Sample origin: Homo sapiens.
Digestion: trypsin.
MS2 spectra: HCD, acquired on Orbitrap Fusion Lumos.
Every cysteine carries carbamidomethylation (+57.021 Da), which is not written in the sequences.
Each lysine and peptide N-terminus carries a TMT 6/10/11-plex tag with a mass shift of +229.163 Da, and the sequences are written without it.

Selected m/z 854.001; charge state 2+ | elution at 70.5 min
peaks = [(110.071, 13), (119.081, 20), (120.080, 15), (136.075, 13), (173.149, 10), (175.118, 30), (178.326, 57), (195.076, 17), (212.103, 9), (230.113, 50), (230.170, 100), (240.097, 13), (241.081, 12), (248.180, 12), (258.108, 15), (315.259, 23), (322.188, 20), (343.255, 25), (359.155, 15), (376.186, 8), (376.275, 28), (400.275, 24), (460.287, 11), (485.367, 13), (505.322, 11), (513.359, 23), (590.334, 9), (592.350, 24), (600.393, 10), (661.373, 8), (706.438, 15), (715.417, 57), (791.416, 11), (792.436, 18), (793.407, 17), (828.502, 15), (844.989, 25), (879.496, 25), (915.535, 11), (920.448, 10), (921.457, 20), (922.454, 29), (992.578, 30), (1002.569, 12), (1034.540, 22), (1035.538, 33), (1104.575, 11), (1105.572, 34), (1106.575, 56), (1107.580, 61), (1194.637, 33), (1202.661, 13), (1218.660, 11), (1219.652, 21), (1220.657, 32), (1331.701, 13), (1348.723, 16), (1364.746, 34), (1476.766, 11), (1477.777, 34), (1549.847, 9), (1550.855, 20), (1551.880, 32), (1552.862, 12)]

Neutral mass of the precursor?
1705.987 Da; that is (m/z − 1.00728) times 2.

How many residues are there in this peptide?
12 amino acid residues.

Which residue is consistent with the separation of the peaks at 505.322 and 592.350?
Gap: 87.028 | Match: serine (S) | Residue mass: 87.032

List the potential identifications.
- IGISDISSLSEK [99%]

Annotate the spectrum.
tag ion = 230.170; a1 = 315.259; b1 = 343.255; y1 = 376.275; b2 = 400.275; a3 = 485.367; y2 = 505.322; b3 = 513.359; y3 = 592.350; b4 = 600.393; b5 = 715.417; b6 = 828.502; parent-H2O 2+ = 844.989; y6 = 879.496; b7 = 915.535; y7 = 992.578; b8 = 1002.569; y9 = 1194.637; y11 = 1364.746

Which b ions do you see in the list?
b1, b2, b3, b4, b5, b6, b7 and b8.

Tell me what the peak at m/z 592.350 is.
m/z 592.350: y3, the last 3 residues (SEK), charge 1+.